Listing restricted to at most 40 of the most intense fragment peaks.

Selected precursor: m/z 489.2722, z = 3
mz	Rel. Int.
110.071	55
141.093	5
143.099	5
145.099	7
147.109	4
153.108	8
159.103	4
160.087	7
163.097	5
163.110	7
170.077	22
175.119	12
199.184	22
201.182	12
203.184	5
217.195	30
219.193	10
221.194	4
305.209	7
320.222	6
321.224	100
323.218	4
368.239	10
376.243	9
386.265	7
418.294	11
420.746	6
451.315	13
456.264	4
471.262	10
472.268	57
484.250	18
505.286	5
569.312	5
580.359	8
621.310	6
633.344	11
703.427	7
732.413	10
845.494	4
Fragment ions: 175.119 (y1), 484.250 (y4), 621.310 (y5), 376.243 (b1), 505.286 (b2), 633.344 (b3), 732.413 (b4), 845.494 (b5), 472.268 (y8-H2O^2), 110.071 (imm. H), 305.209 (intact tag)
Call: [iTRAQ8plex]-AEQVLHPPDR
Probability correct: 0.99
Mods: an iTRAQ 8-plex tag on the N-terminus; Formula: C57[13C]7H104N19[15N]O19; Monoisotopic mass: 1464.7992 Da; Share of listed intensity explained: 36%; From protein: Glutamyl aminopeptidase (C7M84_015081, A0A423SRS7); Protein's organism: Penaeus vannamei; Cleavage: one end was not made by the enzyme; Order taken from the database: P7-D9

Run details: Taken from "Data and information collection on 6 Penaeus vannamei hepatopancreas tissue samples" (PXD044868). Organism of origin: Penaeus vannamei. Recorded for this sample: material: hepatopancreas; treatment: white spot syndrome virus infection; time: 12 h post infection. The digesting enzyme was trypsin. Mass spectrometer used: Q Exactive HF.